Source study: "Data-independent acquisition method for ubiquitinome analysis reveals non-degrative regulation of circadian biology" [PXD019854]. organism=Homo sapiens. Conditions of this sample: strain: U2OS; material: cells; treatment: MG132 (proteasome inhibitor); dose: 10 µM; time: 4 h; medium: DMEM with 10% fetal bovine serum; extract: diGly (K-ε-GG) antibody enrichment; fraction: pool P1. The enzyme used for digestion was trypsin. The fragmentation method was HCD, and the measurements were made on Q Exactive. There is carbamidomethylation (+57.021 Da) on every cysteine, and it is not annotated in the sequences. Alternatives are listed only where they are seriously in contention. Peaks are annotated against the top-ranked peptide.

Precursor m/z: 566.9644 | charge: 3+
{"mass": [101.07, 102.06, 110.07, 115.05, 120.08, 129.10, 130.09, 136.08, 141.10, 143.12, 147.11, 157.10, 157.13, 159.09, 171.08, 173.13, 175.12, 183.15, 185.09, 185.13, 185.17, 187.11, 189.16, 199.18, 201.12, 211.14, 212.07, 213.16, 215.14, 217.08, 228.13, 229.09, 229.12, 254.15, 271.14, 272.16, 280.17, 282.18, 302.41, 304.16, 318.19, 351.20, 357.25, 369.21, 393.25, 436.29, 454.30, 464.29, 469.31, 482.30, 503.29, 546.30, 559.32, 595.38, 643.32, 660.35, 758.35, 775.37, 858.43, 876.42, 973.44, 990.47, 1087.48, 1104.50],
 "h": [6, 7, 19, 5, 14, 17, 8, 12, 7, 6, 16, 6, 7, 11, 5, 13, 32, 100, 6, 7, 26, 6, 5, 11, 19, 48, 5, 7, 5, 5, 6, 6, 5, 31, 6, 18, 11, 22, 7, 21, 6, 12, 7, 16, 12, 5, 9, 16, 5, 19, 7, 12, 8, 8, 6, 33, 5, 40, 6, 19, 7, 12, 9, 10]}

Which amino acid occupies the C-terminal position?
That is arginine (R).

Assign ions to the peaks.
mz,ion
102.06,imm E
157.13,LA-CO internal
173.13,SL-CO internal
175.12,y1
183.15,a2
185.13,LA internal
201.12,SL internal
211.14,b2
217.08,TD internal
228.13,LN internal
229.09,NN internal
254.15,LAS-H2O internal
272.16,LAS internal
282.18,b3
304.16,y2
351.20,b4-H2O
369.21,b4
454.30,a5
464.29,b5-H2O
482.30,b5
546.30,y3
595.38,b6
643.32,y4-NH3
660.35,y4
758.35,y5-NH3
775.37,y5
876.42,y6
973.44,y7-NH3
990.47,y7
1087.48,y8-NH3
1104.50,y8

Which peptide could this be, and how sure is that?
PLASLLNNTDNK[GG]ER
Assignment confidence: confident